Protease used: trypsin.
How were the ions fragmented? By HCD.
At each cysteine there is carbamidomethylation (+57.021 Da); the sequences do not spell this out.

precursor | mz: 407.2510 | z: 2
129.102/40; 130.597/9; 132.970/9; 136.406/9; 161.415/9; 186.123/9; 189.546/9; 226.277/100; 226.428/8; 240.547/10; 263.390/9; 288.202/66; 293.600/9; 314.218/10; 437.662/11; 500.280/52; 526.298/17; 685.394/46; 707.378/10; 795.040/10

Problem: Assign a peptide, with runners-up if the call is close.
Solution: {"KGKPDLR": "near certain, 99%"}

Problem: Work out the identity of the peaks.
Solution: 288.202 [y2]; 500.280 [y4]; 685.394 [y6]; 526.298 [b5]; 314.218 [b3]; 186.123 [b2]

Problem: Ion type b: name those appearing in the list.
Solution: b2, b3 and b5.

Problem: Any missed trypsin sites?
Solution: Number missed: 1, directly after K1.

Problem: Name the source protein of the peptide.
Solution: Uncharacterized protein (CHLRE_04g211800v5, A8J9W0, Chlamydomonas reinhardtii), residues 67 to 73.

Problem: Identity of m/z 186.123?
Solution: What appears at m/z 186.123 is b2, namely the first 2 residues (KG), charge 1+.